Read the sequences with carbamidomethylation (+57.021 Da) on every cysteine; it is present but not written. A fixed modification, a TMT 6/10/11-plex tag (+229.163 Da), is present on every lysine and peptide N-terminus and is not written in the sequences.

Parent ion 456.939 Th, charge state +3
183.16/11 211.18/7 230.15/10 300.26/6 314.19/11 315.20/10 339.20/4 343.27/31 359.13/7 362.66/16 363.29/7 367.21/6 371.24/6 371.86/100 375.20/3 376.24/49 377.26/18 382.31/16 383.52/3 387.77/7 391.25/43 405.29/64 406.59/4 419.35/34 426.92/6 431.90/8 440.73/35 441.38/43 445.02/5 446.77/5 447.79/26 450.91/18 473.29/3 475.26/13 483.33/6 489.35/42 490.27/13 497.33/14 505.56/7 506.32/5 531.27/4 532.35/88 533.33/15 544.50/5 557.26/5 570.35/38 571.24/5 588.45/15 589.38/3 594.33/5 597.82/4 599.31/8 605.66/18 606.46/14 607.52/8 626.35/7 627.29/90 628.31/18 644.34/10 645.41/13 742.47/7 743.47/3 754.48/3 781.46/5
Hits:
1) EMHPLGVK - very high
Modified residues: only the fixed ones
Calculated monoisotopic mass: 1367.8001 Da
Matched intensity: 51%
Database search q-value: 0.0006
Observed mass: 1367.795 Da
Specificity: one end was not made by the enzyme
Fragment annotation:
183.16/11[?] 211.18/7[?] 230.15/10[?] 300.26/6[?] 314.19/11[b3++] 315.20/10[?] 339.20/4[?] 343.27/31[?] 359.13/7[b1] 362.66/16[b4++] 363.29/7[?] 367.21/6[?] 371.24/6[?] 371.86/100[y5++] 375.20/3[?] 376.24/49[y1] 377.26/18[?] 382.31/16[?] 383.52/3[?] 387.77/7[?] 391.25/43[?] 405.29/64[?] 406.59/4[?] 419.35/34[b5++] 426.92/6[?] 431.90/8[?] 440.73/35[y6++] 441.38/43[?] 445.02/5[?] 446.77/5[?] 447.79/26[b6++] 450.91/18[precursor-H2O+++] 473.29/3[?] 475.26/13[y2] 483.33/6[?] 489.35/42[?] 490.27/13[?] 497.33/14[b7++] 505.56/7[?] 506.32/5[?] 531.27/4[?] 532.35/88[y3] 533.33/15[y3 M+1] 544.50/5[?] 557.26/5[?] 570.35/38[?] 571.24/5[?] 588.45/15[?] 589.38/3[?] 594.33/5[?] 597.82/4[?] 599.31/8[a3] 605.66/18[?] 606.46/14[?] 607.52/8[?] 626.35/7[?] 627.29/90[b3] 628.31/18[b3 M+1] 644.34/10[?] 645.41/13[y4] 742.47/7[y5] 743.47/3[y5 M+1] 754.48/3[?] 781.46/5[?]

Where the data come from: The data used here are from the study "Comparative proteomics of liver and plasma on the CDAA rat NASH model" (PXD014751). Organism: Rattus norvegicus. For digestion, trypsin was used. MS/MS on Orbitrap Fusion Lumos, fragmentation by CID. Fragments were measured at unit resolution, so match them within 0.5 m/z.